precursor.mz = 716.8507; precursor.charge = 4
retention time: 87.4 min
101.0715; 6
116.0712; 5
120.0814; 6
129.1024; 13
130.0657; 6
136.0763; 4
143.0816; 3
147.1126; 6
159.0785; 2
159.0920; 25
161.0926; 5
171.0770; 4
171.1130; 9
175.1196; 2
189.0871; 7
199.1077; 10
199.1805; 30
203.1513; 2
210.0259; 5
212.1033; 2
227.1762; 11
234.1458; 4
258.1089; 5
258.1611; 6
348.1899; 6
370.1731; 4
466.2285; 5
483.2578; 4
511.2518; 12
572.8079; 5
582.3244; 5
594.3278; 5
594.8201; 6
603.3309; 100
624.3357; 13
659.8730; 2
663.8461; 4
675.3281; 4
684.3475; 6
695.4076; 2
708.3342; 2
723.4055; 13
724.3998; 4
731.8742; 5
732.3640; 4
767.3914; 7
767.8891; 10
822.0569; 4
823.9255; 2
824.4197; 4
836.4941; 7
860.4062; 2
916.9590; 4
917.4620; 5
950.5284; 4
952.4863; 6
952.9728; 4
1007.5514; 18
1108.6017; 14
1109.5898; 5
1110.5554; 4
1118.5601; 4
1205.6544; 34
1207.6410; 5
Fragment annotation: y1-H2O+ (129.10) | y14++ (767.89) | b2+ (189.09) | y2-NH3++ (130.07) | y1+ (147.11) | immonium Q (101.07) | b3-H2O+ (258.11) | y17++ (917.46) | a2+ (161.09) | y15++ (824.42) | y13++ (732.36) | b2-H2O+ (171.08) | y18++ (952.97) | y21++ (1110.56) | b19-H2O++ (916.96) | y8-NH3+ (860.41)
Possible peptides:
#1 STSGPNTDSLADALAIAQHHD[Carbamidomethyl]AVTGTEK (doubtful, 10%)
#2 STSGPNTDSLADALAIAQHHDAVTGTE[Carbamidomethyl]K (doubtful, 10%)
#3 STSGPNTDSLADALAIAQH[Carbamidomethyl]HDAVTGTEK (doubtful, 10%)
#4 STSGPNTDSLADALAIAQHH[Carbamidomethyl]DAVTGTEK (doubtful, 10%)
The peaks do not settle the modification site.
Measured neutral mass: 2863.374 Da

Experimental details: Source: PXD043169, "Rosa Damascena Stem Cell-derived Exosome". Derived from Rosa x damascena. Conditions of this sample: material: stem cell-derived exosome; extract: SDS-PAGE in-gel tryptic digest. enzyme=trypsin. Measured on Q Exactive.